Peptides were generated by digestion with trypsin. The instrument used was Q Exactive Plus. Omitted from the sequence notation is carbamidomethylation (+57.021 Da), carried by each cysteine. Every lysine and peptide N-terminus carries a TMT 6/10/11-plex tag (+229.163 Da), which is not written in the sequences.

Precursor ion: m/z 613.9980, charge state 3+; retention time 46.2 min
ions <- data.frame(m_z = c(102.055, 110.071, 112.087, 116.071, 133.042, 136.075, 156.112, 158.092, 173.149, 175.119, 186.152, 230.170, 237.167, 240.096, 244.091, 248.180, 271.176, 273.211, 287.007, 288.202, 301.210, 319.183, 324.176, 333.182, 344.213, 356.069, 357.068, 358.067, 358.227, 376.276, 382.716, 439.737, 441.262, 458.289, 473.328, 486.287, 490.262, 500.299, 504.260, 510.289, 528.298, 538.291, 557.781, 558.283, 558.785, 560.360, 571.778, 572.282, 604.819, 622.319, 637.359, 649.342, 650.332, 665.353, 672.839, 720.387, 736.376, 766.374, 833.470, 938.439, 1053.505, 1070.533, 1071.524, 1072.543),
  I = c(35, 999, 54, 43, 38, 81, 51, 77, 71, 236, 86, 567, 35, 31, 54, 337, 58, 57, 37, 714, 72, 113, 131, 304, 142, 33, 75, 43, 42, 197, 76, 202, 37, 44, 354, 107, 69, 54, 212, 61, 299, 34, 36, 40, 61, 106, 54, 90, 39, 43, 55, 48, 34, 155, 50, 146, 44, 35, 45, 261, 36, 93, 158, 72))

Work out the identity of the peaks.
| m/z | ion |
|---|---|
| 102.055 | immonium E |
| 110.071 | immonium H |
| 133.042 | immonium C(cam) |
| 230.170 | tag ion |
| 237.167 | y2(2+) |
| 244.091 | internal-NE |
| 324.176 | b4-H2O(2+) |
| 333.182 | b4(2+) |
| 344.213 | b1 |
| 376.276 | y1 |
| 382.716 | b5(2+) |
| 439.737 | b6(2+) |
| 441.262 | b2 |
| 473.328 | y2 |
| 500.299 | a3 |
| 504.260 | b7(2+) |
| 510.289 | b3-H2O |
| 528.298 | b3 |
| 560.360 | y3 |
| 637.359 | a4 |
| 665.353 | b4 |
| 720.387 | y4 |
| 833.470 | y5 |

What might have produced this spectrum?
- NPSHVNELCSPK	0.99

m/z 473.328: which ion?
The peak at m/z 473.328 is assigned to y2, which represents the last 2 residues (PK), charge 1+.